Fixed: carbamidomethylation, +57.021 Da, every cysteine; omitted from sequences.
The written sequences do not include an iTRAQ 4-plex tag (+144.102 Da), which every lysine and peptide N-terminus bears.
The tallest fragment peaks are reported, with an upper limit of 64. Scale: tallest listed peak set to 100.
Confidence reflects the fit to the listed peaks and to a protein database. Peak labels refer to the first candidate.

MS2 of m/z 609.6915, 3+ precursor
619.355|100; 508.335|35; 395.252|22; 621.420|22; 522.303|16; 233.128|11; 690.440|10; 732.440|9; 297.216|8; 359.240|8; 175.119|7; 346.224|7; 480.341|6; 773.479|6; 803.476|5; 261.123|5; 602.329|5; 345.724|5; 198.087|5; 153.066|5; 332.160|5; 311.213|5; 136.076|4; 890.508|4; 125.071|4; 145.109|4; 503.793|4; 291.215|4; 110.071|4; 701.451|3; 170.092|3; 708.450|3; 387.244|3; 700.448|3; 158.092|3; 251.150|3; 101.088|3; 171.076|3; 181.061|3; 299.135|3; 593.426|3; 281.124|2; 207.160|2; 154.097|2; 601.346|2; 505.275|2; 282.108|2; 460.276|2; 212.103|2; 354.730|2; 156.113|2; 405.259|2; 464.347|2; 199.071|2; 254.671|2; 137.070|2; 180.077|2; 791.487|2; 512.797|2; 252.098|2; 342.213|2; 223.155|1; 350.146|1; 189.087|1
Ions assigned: 110.071 = imm(H), 136.076 = imm(Y), 145.109 = cleaved tag, 158.092 = y1-NH3, 171.076 = internal ST-H2O, 175.119 = y1, 189.087 = internal ST, 223.155 = internal HL-CO, 233.128 = internal PY-CO, 251.150 = internal HL, 254.671 = b3++, 261.123 = internal PY, 311.213 = b4++, 332.160 = internal PYA, 342.213 = y3-NH3, 345.724 = b5-H2O++, 354.730 = b5++, 359.240 = y3, 395.252 = b2, 460.276 = b7-H2O++, 480.341 = a3, 503.793 = b8-H2O++, 505.275 = y4-NH3, 508.335 = b3, 512.797 = b8++, 522.303 = y4, 593.426 = a4, 602.329 = y5-NH3, 619.355 = y5, 621.420 = b4, 690.440 = b5-H2O, 708.450 = b5, 732.440 = y6, 791.487 = b6-H2O, 803.476 = y7, 890.508 = y8
Putative IDs:
  IHLISTQSAIPYALR: secure
Modified residues: only the fixed ones | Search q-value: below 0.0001 | Organism: Homo sapiens | Measured neutral mass: 1826.053 Da

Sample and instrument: Origin (species): Homo sapiens. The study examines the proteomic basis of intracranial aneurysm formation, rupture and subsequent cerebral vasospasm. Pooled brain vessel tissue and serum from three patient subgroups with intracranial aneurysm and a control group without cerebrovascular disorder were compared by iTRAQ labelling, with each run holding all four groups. Sample details: material: brain vessel tissue; groups in itraq mix: control and three intracranial aneurysm subgroups (pooled). Digest: trypsin. Peptides were fragmented with HCD and the spectra were recorded on LTQ Orbitrap.